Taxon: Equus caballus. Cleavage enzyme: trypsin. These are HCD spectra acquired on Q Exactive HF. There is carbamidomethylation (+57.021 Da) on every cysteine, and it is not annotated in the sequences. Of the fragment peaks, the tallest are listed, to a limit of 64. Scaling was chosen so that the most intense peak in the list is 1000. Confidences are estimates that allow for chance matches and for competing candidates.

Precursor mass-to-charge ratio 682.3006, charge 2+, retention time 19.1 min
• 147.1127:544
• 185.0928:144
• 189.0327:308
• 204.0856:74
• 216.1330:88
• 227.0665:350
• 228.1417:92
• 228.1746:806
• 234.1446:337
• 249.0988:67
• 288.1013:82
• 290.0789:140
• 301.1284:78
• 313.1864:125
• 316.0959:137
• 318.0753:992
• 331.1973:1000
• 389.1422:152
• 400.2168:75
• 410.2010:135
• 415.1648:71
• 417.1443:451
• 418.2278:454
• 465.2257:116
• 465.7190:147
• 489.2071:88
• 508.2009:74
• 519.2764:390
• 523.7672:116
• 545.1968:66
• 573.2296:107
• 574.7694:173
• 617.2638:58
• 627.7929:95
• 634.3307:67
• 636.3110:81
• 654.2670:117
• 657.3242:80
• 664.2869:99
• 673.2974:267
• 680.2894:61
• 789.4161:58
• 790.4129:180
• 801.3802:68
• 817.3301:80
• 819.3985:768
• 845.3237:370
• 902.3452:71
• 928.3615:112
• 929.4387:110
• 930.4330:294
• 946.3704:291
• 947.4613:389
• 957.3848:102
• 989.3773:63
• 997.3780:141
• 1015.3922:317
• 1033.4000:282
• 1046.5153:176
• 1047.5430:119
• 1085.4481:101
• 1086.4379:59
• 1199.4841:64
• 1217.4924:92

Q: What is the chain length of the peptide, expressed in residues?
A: Number of residues: 11.

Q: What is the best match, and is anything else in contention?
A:
1. [+27.9949]-CEVQHYTSPSK - 0.90

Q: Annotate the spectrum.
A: {"147.1127": "y1", "185.0928": "int SP", "189.0327": "b1", "216.1330": "y2-H2O", "234.1446": "y2", "290.0789": "a2", "301.1284": "int HY", "313.1864": "y3-H2O", "318.0753": "b2", "331.1973": "y3", "400.2168": "y4-H2O", "410.2010": "y7(2+)", "417.1443": "b3", "418.2278": "y4", "465.2257": "y8-H2O(2+)", "465.7190": "y8-NH3(2+)", "489.2071": "int HYTS", "508.2009": "b8-H2O(2+)", "519.2764": "y5", "523.7672": "y9(2+)", "545.1968": "b4", "673.2974": "precursor-H2O(2+)", "801.3802": "y7-H2O", "817.3301": "a6", "819.3985": "y7", "845.3237": "b6", "928.3615": "b7-H2O", "929.4387": "y8-H2O", "930.4330": "y8-NH3", "946.3704": "b7", "947.4613": "y8", "1015.3922": "b8-H2O", "1033.4000": "b8", "1199.4841": "b10-H2O", "1217.4924": "b10"}